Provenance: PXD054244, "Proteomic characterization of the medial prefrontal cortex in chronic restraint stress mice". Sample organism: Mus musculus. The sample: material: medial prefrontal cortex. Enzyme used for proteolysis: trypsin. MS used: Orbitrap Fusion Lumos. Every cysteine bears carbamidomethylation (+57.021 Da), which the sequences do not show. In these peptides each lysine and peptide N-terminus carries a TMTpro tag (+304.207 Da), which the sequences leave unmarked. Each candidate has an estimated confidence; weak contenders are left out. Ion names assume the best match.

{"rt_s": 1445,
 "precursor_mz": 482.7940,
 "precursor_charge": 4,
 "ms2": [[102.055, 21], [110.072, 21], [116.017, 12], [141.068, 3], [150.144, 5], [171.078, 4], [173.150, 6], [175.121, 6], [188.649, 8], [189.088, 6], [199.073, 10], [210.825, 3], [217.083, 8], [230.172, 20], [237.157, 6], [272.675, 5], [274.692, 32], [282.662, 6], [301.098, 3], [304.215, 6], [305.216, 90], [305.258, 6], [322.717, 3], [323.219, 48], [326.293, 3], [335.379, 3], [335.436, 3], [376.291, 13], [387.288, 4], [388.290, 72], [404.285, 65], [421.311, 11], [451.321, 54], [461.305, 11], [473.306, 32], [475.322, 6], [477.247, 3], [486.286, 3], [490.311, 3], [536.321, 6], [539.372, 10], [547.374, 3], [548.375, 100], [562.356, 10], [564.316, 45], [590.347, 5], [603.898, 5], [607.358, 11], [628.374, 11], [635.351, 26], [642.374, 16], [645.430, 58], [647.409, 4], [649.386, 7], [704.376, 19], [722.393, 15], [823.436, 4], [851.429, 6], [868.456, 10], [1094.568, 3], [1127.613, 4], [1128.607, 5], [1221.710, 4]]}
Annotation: [(451.32, "y1 +K"), (548.38, "y2 +P"), (274.69, "y2 2+"), (645.43, "y3 +P"), (323.22, "y3 2+"), (539.37, "y4 2+ +K"), (603.90, "y5 2+ +E"), (647.41, "y6 2+ +S"), (404.29, "b1 +V"), (564.32, "b2 +C"), (635.35, "b3 +A"), (722.39, "b4 +S"), (851.43, "b5 +E"), (642.37, "b6 2+ +K"), (704.38, "b4-H2O"), (376.29, "a1"), (536.32, "a2"), (607.36, "a3"), (823.44, "a5"), (189.09, "SE-CO internal"), (199.07, "SE-H2O internal"), (217.08, "SE internal"), (562.36, "EK internal"), (649.39, "SEK internal"), (102.06, "immonium E"), (305.22, "tag ion")]
Possible identities: {"VCASEKPPK": "99%"}
PTMs: only the fixed ones; Theoretical neutral mass: 1927.1383 Da; Mass error: +4.5 ppm; Cleavages seen: 8 of 8; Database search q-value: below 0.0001; From protein: Ubiquitin carboxyl-terminal hydrolase 5 (Usp5, P56399); Location: 837-845; Protein's organism: Mus musculus; Residues the ladder does not order: none